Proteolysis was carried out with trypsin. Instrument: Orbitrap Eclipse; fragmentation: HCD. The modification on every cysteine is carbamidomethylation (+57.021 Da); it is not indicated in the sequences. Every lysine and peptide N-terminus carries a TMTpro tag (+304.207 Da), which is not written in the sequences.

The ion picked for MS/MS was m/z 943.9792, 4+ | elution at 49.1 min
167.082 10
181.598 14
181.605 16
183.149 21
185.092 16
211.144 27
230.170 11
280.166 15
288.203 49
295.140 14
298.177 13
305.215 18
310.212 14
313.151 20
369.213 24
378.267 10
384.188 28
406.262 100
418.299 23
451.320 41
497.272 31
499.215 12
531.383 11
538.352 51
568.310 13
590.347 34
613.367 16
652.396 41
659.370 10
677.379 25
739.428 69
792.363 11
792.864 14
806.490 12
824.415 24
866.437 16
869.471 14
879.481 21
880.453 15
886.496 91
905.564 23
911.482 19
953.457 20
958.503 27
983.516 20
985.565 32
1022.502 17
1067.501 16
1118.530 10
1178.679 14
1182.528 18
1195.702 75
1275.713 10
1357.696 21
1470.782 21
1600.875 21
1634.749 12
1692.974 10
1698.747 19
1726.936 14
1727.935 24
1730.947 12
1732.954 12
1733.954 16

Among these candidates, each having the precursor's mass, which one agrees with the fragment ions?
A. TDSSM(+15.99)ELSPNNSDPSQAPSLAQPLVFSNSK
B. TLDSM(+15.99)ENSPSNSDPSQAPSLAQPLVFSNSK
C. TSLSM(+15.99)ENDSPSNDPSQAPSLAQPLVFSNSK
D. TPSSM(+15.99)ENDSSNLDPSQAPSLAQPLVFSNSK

Option D, TPSSM(+15.99)ENDSSNLDPSQAPSLAQPLVFSNSK.

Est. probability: 99%
Ion assignments:
* 406.262 = b1+
* 886.496 = y5+
* 1195.702 = y8+
* 739.428 = y4+
* 538.352 = y2+
* 451.320 = y1+
* 652.396 = y3+
* 590.347 = b3+
* 985.565 = y6+
* 497.272 = internal PSLAQ
* 384.188 = internal PSQA
* 211.144 = internal PL
* 677.379 = b4+
* 369.213 = internal APSL
* 824.415 = b5+
* 183.149 = internal PL-CO
* 313.151 = internal PSQ
* 953.457 = b6+
* 1698.747 = b13+
* 305.215 = cleaved tag
* 1182.528 = b8+
* 185.092 = internal PS
* 1067.501 = b7+
* 280.166 = internal PSL-H2O
* 295.140 = internal PSQ-H2O
* 869.471 = y5-NH3+
* 310.212 = internal PLV
* 1178.679 = y8-NH3+
* 298.177 = internal PSL
* 1634.749 = b13-CH4SO+
* 1118.530 = b8-CH4SO+
* 378.267 = a1+
* 167.082 = internal PS-H2O
* 659.370 = b4-H2O+